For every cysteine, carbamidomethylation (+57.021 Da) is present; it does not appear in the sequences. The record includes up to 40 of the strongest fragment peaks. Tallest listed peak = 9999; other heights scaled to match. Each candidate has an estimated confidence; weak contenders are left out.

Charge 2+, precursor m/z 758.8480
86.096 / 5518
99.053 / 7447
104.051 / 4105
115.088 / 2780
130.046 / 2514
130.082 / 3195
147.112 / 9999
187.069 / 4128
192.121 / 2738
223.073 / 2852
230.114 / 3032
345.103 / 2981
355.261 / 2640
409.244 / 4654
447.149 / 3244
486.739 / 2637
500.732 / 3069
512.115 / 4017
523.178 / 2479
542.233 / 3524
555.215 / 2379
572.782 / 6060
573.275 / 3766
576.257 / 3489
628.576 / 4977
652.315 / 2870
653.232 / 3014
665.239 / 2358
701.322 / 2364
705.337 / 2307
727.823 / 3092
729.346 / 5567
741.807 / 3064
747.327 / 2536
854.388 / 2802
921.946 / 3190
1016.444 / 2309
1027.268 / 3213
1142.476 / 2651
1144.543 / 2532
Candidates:
1. DAADYEGEKEYVK (confident)
Theoretical neutral mass: 1515.6729 Da
Mass error: +5.6 ppm
Cleavages seen: 6 of 12
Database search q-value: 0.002
Source protein: Nitrous-oxide reductase (nosZ, I3R9L6)
Taxon: Haloferax mediterranei
Measured neutral mass: 1515.681 Da
Cleavage: one end was not made by the enzyme
Marked peaks:
* 147.112 = y1
* 187.069 = b2
* 230.114 = a3
* 409.244 = y3
* 572.782 = y9^2
* 665.239 = b6
* 701.322 = y12^2
* 1144.543 = y9

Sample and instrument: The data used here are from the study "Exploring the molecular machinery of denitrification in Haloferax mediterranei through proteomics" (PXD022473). Taxon: Haloferax mediterranei ATCC 33500. Recorded for this sample: strain: R-4 (ATCC 33500); material: membrane fraction (detergent micelles); genotype: wild type; treatment: anaerobic with 50 mM nitrate (denitrifying); time: 6 days anaerobic incubation; medium: 20% salt water with 0.5% yeast extract; extract: Triton X-100 solubilised membrane proteins; method: reversed-phase peptide LC, positive ESI QTOF, Auto MS/MS. Digestion: trypsin. How were the ions fragmented? By CID.